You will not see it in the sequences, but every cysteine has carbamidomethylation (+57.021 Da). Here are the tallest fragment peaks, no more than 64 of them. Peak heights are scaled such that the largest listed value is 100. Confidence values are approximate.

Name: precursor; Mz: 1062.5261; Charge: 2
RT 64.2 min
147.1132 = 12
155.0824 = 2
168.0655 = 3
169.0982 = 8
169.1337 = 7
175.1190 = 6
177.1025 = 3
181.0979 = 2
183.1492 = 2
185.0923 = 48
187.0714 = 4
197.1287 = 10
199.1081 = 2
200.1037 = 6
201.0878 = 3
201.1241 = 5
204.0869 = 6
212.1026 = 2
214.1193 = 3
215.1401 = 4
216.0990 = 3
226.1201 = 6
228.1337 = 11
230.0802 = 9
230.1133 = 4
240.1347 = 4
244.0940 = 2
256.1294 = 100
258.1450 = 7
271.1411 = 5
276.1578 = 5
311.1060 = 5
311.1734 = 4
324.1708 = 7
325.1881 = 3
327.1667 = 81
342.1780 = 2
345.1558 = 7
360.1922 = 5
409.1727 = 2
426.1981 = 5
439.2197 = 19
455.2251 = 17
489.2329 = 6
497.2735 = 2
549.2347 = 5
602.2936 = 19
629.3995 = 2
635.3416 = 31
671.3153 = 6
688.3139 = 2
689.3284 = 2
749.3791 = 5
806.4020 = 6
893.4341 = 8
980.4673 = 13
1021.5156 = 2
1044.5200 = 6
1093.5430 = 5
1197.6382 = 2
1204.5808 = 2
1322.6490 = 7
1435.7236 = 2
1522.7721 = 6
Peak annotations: 147.1132 is y1, 276.1578 is y2, 439.2197 is y3, 635.3416 is y5, 749.3791 is y6, 806.4020 is y7, 893.4341 is y8, 980.4673 is y9, 1093.5430 is y10, 1322.6490 is y12, 1435.7236 is y13, 1522.7721 is y14, 185.0923 is b2, 256.1294 is b3, 327.1667 is b4, 455.2251 is b5, 602.2936 is b6, 689.3284 is b7, 258.1450 is y2-H2O, 1204.5808 is y11-NH3, 671.3153 is b7-H2O, 228.1337 is a3, 169.1337 is int(PV-CO), 197.1287 is int(PV), 200.1037 is int(AQ), 201.1241 is int(SL), 212.1026 is int(NP), 214.1193 is int(AAA), 215.1401 is int(LT), 230.1133 is int(TQ), 271.1411 is int(AAQ), 311.1734 is int(NPV), 342.1780 is int(AAAQ), 360.1922 is int(PVY), 489.2329 is int(PVYE)
Call: [+42.0106]-AAAAQFSLTQLSSGNPVYEK, high
Modifications: acetylation on the N-terminus
Backbone bonds with an ion: 16 of 19
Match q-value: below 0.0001
Species: Felis catus
Residues the ladder does not order: A1-A2, T9-Q10, P16-V17

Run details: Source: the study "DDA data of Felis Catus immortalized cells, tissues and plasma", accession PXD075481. The material is from Felis catus. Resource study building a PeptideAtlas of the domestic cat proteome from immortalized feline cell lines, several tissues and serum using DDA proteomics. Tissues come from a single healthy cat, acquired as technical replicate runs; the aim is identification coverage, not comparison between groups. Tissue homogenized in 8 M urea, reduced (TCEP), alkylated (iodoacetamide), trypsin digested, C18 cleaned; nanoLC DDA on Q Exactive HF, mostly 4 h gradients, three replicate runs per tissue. Recorded for this sample: material: brain tissue; health: healthy. Proteolytic enzyme: trypsin. Fragmentation: HCD; instrument: Q Exactive HF.